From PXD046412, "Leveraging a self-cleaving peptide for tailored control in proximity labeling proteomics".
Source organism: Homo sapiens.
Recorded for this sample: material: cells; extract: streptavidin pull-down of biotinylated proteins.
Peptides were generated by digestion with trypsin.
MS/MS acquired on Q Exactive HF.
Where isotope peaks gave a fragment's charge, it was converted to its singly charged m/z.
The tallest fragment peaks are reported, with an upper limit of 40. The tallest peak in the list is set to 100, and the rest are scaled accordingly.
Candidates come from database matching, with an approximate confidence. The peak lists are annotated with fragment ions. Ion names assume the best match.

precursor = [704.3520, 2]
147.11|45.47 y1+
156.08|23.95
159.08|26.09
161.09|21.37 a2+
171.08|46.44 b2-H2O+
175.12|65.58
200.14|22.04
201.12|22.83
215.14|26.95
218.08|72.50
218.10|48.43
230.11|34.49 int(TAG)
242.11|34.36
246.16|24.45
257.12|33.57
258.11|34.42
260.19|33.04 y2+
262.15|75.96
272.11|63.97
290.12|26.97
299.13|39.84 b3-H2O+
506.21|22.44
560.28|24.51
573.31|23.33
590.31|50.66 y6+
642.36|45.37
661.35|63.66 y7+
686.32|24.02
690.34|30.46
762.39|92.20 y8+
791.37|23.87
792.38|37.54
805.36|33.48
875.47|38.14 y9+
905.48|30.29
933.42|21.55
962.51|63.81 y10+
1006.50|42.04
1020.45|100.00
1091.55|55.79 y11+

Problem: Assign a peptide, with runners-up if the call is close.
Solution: STQESLTAGGTDLK
ID confidence: confident
Other contenders: n/a